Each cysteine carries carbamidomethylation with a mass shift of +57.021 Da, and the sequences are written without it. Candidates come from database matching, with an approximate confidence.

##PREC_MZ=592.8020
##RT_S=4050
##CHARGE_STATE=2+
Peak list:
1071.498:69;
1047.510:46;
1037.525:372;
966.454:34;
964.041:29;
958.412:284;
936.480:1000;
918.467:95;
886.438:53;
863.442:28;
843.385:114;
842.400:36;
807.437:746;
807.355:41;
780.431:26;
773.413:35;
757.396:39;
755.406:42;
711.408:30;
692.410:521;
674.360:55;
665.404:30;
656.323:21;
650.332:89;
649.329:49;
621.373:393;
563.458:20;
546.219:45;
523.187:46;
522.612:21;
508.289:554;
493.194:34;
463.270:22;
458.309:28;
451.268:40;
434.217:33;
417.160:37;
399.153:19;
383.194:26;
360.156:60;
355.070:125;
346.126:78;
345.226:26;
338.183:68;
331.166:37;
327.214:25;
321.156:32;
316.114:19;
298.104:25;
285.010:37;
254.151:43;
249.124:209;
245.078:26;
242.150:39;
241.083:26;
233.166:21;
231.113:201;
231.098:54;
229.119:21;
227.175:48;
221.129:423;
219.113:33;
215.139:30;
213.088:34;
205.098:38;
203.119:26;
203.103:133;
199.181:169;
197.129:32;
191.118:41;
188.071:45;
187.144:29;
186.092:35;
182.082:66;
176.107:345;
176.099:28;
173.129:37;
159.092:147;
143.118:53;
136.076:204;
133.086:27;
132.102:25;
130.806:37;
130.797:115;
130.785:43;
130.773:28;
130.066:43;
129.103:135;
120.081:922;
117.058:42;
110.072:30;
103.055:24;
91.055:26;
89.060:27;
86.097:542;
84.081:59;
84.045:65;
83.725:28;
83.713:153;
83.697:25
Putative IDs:
#1 FTEDALGLRY	0.99
PTMs: none | Mass error: +1.8 ppm | Intensity explained: 66% | Backbone bonds with an ion: 9 of 9 | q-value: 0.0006 | Protein: Soluble lamin-associated protein of 75 kDa (FAM169A, Q9Y6X4) | Residues: 206-215 | Measured neutral mass: 1183.589 Da | Stretches of unproven order: none
Labelled peaks: [(84.045, "imm(E-H2O)"), (86.097, "imm(L/I)"), (120.081, "imm(F)"), (136.076, "imm(Y)"), (182.082, "y1"), (203.103, "internal TE-CO"), (213.088, "internal TE-H2O"), (221.129, "a2"), (231.098, "internal TE"), (231.113, "b2-H2O"), (242.150, "internal ALG"), (245.078, "internal ED"), (249.124, "b2"), (298.104, "internal EDA-H2O"), (316.114, "internal EDA"), (321.156, "y2-NH3"), (327.214, "internal GLR"), (338.183, "y2"), (346.126, "internal TED"), (360.156, "b3-H2O"), (417.160, "internal TEDA"), (451.268, "y3"), (493.194, "b4"), (508.289, "y4"), (546.219, "b5-H2O"), (621.373, "y5"), (692.410, "y6"), (807.437, "y7"), (918.467, "y8-H2O"), (936.480, "y8"), (1037.525, "y9")]

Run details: Species sampled: Homo sapiens. The sample: strain: Fibro-iPSC; material: cells; treatment: interferon gamma; dose: 40 ng/mL; time: 72 hours; extract: MHC class I immunoprecipitation (W6/32). The workflow contained no protease digestion step. Acquisition was done on Q Exactive HF.